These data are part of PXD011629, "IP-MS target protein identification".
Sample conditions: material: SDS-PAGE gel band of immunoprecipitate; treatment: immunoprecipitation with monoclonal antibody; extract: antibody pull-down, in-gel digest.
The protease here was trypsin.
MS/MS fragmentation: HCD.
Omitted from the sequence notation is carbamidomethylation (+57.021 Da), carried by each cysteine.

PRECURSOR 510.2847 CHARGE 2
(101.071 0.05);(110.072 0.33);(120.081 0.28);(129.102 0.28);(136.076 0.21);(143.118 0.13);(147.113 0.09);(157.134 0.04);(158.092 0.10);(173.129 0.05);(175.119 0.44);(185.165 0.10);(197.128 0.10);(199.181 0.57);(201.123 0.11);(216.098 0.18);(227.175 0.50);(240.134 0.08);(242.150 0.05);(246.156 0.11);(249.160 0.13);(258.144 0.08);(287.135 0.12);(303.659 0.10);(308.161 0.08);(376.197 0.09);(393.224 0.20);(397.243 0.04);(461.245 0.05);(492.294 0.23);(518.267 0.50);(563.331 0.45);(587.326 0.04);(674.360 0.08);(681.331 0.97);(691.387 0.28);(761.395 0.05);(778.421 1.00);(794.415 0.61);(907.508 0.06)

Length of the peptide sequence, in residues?
The peptide is 10 residues long.

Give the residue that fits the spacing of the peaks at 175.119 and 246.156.
gap=71.037; residue=alanine (A); residue mass=71.037

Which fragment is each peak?
175.119 = y1+ +R, 246.156 = y2+ +A, 393.224 = y3+ +F, 492.294 = y4+ +V, 563.331 = y5+ +A, 691.387 = y6+ +Q, 778.421 = y7+ +S, 242.150 = b3+ +AGI, 158.092 = y1-NH3+, 376.197 = y3-NH3+, 674.360 = y6-NH3+, 761.395 = y7-NH3+, 101.071 = a2+, 240.134 = internal GIS-H2O, 258.144 = internal GIS, 287.135 = internal SQA, 120.081 = imm(F)

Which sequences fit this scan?
AGISQAVFAR
Estimated probability: 99%
Other candidates: -

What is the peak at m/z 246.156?
m/z 246.156: y2+, the last 2 residues (AR), charge 1+.

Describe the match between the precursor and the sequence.
The mass error is -1.1 ppm, as the calculated m/z is 510.2853.

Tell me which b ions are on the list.
b3.